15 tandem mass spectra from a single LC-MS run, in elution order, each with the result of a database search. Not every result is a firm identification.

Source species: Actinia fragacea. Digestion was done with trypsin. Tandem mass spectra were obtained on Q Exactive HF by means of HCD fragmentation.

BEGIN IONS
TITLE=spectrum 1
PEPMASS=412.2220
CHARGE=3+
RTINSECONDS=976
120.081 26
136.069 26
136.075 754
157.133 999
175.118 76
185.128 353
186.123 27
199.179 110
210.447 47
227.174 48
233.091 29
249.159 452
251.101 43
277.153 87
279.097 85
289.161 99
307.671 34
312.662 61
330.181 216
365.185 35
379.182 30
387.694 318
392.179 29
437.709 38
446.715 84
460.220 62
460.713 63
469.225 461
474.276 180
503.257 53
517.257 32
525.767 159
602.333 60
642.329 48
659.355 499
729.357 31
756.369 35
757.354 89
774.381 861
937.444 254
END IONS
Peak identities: [(175.118, "y1"), (289.161, "y2"), (474.276, "y3"), (602.333, "y4"), (659.355, "y5"), (330.181, "y5^2+"), (774.381, "y6"), (387.694, "y6^2+"), (937.444, "y7"), (469.225, "y7^2+"), (525.767, "y8^2+"), (185.128, "b2"), (642.329, "y5-17"), (756.369, "y6-18"), (757.354, "y6-17"), (379.182, "y6-17^2+"), (460.220, "y7-18^2+"), (460.713, "y7-17^2+"), (517.257, "y8-17^2+"), (157.133, "a2"), (199.179, "int(LL-28)"), (227.174, "int(LL)"), (249.159, "int(LY-28)"), (251.101, "int(YD-28)"), (277.153, "int(LY)"), (279.097, "int(YD)"), (392.179, "int(LYD)"), (136.075, "Y immonium")]
Candidate: ALLYDGQK[Carbamidomethyl]NR
ID confidence: high
PTMs: carbamidomethylation on K8 | Elemental formula: C53H87N17O17 | Theoretical neutral mass: 1233.6466 Da | Precursor neutral mass: 1233.644 Da

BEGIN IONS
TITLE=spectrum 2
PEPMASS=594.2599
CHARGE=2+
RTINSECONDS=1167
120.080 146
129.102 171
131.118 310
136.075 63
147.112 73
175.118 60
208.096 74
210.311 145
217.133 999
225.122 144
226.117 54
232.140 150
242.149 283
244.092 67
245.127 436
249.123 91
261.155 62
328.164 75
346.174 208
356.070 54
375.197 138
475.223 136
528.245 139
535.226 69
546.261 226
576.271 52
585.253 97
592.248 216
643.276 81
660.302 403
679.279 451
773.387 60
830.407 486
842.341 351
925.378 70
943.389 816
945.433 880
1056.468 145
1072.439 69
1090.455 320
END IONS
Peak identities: [(147.112, "y1"), (261.155, "y2"), (375.197, "y4"), (535.226, "y5"), (592.248, "y6"), (679.279, "y7"), (842.341, "y8"), (943.389, "y9"), (1090.455, "y10"), (245.127, "b2"), (346.174, "b3"), (129.102, "y1-18"), (925.378, "y9-18"), (1072.439, "y10-18"), (328.164, "b3-18"), (217.133, "a2"), (585.253, "prec-18^2+"), (249.123, "int(FT)"), (120.080, "F immonium"), (136.075, "Y immonium")]
Candidate: PFTYSGC[Carbamidomethyl]GGNK
ID confidence: very high
PTMs: carbamidomethylation on C7 | Elemental formula: C51H74N14O17S | Theoretical neutral mass: 1186.5077 Da | Precursor neutral mass: 1186.505 Da

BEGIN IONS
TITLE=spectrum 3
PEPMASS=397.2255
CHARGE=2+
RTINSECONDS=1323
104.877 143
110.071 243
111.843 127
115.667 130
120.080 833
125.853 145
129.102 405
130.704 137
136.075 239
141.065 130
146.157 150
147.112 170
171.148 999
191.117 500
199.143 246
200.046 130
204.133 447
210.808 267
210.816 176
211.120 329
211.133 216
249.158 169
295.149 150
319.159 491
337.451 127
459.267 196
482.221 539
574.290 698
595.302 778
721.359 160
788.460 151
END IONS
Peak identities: [(147.112, "y1"), (204.133, "y2"), (319.159, "y3"), (482.221, "y4"), (595.302, "y5"), (199.143, "b2"), (129.102, "y1-18"), (171.148, "a2"), (136.075, "Y immonium")]
Candidate: VVLYDGK
ID confidence: very high
PTMs: none | Elemental formula: C37H60N8O11 | Theoretical neutral mass: 792.4382 Da | Precursor neutral mass: 792.436 Da

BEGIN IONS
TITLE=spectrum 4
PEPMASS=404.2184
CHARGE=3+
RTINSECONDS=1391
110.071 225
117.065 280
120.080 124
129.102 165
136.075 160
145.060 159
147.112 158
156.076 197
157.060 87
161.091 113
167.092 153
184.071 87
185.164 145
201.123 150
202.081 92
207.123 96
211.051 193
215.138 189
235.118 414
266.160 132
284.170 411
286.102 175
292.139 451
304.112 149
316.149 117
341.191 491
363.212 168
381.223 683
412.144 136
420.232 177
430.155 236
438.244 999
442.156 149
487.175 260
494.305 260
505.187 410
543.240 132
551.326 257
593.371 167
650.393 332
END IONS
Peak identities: [(147.112, "y1"), (284.170, "y2"), (381.223, "y3"), (494.305, "y4"), (593.371, "y5"), (145.060, "b1"), (202.081, "b2"), (505.187, "b5"), (129.102, "y1-18"), (266.160, "y2-18"), (363.212, "y3-18"), (184.071, "b2-18"), (487.175, "b5-18"), (117.065, "a1"), (286.102, "int(TSD-18)"), (304.112, "int(TSD)"), (316.149, "int(SDI)"), (110.071, "H immonium")]
Candidate: [Carbamidomethyl]-SGTSDIVLPHK
ID confidence: very low
Competing matches: SGTSDIVLPH[Carbamidomethyl]K [very low]; SGTSD[Carbamidomethyl]IVLPHK [very low]
The fragments leave the site open.
Precursor neutral mass: 1209.633 Da

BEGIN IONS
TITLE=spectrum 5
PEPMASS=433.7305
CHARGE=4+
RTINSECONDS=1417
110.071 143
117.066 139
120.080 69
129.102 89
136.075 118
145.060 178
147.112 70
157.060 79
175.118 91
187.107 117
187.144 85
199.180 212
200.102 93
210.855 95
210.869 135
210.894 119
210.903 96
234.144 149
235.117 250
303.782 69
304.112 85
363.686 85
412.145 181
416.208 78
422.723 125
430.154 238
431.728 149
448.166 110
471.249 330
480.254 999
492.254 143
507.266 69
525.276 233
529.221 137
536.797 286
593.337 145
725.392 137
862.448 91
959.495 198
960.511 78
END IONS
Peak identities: [(147.112, "y1"), (234.144, "y2"), (525.276, "y4"), (725.392, "y6"), (862.448, "y7"), (431.728, "y7^2+"), (959.495, "y8"), (480.254, "y8^2+"), (536.797, "y9^2+"), (593.337, "y10^2+"), (145.060, "b2"), (448.166, "b5"), (129.102, "y1-18"), (507.266, "y4-18"), (422.723, "y7-18^2+"), (471.249, "y8-18^2+"), (430.154, "b5-18"), (529.221, "b6-18"), (117.066, "a2"), (235.117, "int(PH)"), (304.112, "int(TSD)"), (492.254, "int(TVPH[Carbamidomethyl])"), (110.071, "H immonium")]
Candidate: SGTSDVILPHTVPH[Carbamidomethyl]SK
ID confidence: moderate
Precursor neutral mass: 1730.893 Da

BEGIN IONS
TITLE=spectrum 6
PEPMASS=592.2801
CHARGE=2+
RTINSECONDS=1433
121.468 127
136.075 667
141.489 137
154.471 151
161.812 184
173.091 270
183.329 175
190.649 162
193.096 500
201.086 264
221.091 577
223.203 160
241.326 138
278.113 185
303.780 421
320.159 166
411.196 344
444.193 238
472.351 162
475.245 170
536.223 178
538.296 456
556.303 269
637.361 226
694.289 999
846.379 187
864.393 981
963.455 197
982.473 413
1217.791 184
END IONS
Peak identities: [(538.296, "y4"), (637.361, "y5"), (982.473, "y8"), (201.086, "b2"), (173.091, "a2"), (136.075, "Y immonium")]
Candidate: AEGC[Carbamidomethyl]QVYLSR via the M+1 peak
ID confidence: moderate
Precursor neutral mass: 1182.546 Da (M+1 peak)

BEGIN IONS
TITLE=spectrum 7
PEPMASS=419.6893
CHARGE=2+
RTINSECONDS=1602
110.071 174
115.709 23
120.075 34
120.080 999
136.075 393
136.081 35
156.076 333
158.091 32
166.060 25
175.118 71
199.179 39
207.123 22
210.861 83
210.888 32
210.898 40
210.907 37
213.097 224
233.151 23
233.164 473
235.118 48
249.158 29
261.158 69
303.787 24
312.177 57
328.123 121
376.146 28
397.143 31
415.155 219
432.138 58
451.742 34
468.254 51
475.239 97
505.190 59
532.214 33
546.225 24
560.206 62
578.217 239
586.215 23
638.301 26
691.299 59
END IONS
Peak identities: [(156.076, "y1"), (213.097, "y2"), (328.123, "y3"), (415.155, "y4"), (578.217, "y5"), (691.299, "y6"), (261.158, "b2"), (397.143, "y4-18"), (560.206, "y5-18"), (233.164, "a2"), (110.071, "H immonium"), (120.080, "F immonium"), (136.075, "Y immonium")]
Candidate: FLYSDGH
ID confidence: very high
PTMs: none | Elemental formula: C39H51N9O12 | Theoretical neutral mass: 837.3657 Da | Precursor neutral mass: 837.364 Da

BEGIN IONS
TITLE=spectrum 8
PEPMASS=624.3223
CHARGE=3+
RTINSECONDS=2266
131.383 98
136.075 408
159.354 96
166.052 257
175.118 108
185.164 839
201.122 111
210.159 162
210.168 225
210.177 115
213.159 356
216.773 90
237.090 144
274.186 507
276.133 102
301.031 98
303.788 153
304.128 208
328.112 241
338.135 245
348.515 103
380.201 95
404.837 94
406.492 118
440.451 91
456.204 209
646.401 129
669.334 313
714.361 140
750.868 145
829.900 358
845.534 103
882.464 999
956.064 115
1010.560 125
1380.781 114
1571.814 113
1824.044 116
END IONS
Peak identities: [(175.118, "y1"), (274.186, "y2"), (882.464, "y8"), (1010.560, "y9"), (669.334, "y12^2+"), (750.868, "y13^2+"), (829.900, "y15^2+"), (213.159, "b2"), (185.164, "a2"), (328.112, "int(PDD)"), (456.204, "int(PDDK)"), (136.075, "Y immonium")]
Candidate: VIASYPDDKPAPN[Deamidated]IDVR
ID confidence: moderate
Precursor neutral mass: 1869.945 Da

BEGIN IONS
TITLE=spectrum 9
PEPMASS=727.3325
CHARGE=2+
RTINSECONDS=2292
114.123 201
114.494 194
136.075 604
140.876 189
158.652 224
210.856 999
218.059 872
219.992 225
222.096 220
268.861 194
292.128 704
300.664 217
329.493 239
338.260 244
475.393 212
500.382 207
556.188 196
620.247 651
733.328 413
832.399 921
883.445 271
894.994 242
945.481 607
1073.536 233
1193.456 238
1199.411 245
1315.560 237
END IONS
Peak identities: no assignments
Candidate: no peptide assigned
Precursor neutral mass: 1452.650 Da

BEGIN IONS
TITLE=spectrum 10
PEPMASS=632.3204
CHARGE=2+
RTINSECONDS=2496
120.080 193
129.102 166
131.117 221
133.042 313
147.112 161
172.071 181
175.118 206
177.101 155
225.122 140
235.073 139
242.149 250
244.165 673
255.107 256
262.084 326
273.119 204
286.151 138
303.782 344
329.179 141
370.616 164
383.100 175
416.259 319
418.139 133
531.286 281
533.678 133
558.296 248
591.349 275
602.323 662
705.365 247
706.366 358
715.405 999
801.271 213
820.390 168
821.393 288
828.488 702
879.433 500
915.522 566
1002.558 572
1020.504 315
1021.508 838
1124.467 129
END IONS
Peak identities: [(175.118, "y1"), (416.259, "y3"), (531.286, "y4"), (602.323, "y5"), (715.405, "y6"), (828.488, "y7"), (915.522, "y8"), (1002.558, "y9"), (262.084, "b3"), (286.151, "y2-17"), (418.139, "b5-18")]
Candidate: GGM[Oxidation]SSIIAN[Deamidated]LQR
ID confidence: very high
PTMs: oxidation on M3 and deamidation on N9 | Elemental formula: C51H90N16O19S | Theoretical neutral mass: 1262.6289 Da | Precursor neutral mass: 1262.626 Da

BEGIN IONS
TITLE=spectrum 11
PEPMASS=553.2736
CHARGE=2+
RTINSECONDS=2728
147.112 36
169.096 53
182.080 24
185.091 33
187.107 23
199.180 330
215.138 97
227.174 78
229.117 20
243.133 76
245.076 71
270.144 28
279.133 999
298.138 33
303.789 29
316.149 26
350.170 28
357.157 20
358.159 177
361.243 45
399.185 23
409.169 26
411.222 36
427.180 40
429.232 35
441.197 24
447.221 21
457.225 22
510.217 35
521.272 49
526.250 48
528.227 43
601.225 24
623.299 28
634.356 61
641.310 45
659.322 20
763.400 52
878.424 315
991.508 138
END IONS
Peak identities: [(182.080, "y1"), (279.133, "y2"), (350.170, "y3"), (447.221, "y4"), (243.133, "b2"), (358.159, "b3"), (457.225, "b4"), (659.322, "b6"), (641.310, "b6-18"), (215.138, "a2"), (429.232, "a4"), (169.096, "int(PA)"), (245.076, "int(ED)"), (270.144, "int(TPA)"), (298.138, "int(DVT-18)"), (316.149, "int(DVT)")]
Candidate: LEDVTTPAPY
ID confidence: very high
PTMs: none | Elemental formula: C50H76N10O18 | Theoretical neutral mass: 1104.5339 Da | Precursor neutral mass: 1104.533 Da

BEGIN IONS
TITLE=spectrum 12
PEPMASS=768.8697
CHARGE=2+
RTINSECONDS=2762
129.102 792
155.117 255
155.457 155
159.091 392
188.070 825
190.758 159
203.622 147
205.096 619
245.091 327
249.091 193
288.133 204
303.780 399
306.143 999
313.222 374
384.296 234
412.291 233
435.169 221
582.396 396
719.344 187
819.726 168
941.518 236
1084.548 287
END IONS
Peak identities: [(205.096, "y1"), (306.143, "y2"), (313.222, "b3"), (412.291, "b4"), (582.396, "b6"), (288.133, "y2-18"), (435.169, "y3-18"), (384.296, "a4"), (249.091, "int(M[Oxidation]T)"), (159.091, "W immonium")]
Candidate: KIAVGIDNESGM[Oxidation]TW
ID confidence: high
PTMs: oxidation on M12 | Elemental formula: C66H105N17O23S | Theoretical neutral mass: 1535.7290 Da | Precursor neutral mass: 1535.725 Da

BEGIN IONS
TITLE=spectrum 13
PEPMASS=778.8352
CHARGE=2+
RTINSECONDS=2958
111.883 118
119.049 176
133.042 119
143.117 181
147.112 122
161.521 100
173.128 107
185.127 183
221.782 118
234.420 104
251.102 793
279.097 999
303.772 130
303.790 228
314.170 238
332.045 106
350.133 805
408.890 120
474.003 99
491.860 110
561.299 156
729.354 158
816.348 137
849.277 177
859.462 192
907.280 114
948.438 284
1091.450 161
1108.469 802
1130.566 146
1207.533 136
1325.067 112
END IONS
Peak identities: no assignments
Candidate: no peptide assigned
Precursor neutral mass: 1555.656 Da

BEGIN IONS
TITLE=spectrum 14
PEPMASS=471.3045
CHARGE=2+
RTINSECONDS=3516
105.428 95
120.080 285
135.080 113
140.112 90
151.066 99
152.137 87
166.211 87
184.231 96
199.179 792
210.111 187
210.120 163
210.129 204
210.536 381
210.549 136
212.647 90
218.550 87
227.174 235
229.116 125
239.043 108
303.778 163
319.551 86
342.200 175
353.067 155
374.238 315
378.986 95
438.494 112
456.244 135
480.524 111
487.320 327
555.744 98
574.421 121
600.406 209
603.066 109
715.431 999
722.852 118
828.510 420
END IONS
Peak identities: [(374.238, "y4"), (487.320, "y5"), (600.406, "y6"), (715.431, "y7"), (828.510, "y8"), (227.174, "b2"), (342.200, "b3"), (199.179, "a2"), (229.116, "int(LN[Deamidated])")]
Candidate: LLN[Deamidated]IIGGLK
ID confidence: very high
PTMs: deamidation on N3 | Elemental formula: C44H80N10O12 | Theoretical neutral mass: 940.5957 Da | Precursor neutral mass: 940.594 Da

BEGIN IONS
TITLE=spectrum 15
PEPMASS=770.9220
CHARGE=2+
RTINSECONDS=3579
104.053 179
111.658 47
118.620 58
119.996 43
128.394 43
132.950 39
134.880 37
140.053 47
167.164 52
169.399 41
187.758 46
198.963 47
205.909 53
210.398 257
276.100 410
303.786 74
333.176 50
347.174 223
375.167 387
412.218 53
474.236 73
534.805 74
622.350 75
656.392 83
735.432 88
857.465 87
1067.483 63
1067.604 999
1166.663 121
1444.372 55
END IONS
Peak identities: [(333.176, "y3"), (656.392, "y6"), (857.465, "y8"), (1067.604, "y10"), (1166.663, "y11"), (276.100, "b3"), (375.167, "b4"), (474.236, "b5"), (347.174, "a4"), (412.218, "int(PISN)"), (622.350, "int(PISNPL)"), (104.053, "M immonium")]
Candidate: SGMVVPISNPLIGEK
ID confidence: high
PTMs: none | Elemental formula: C68H117N17O21S | Theoretical neutral mass: 1539.8331 Da | Precursor neutral mass: 1539.829 Da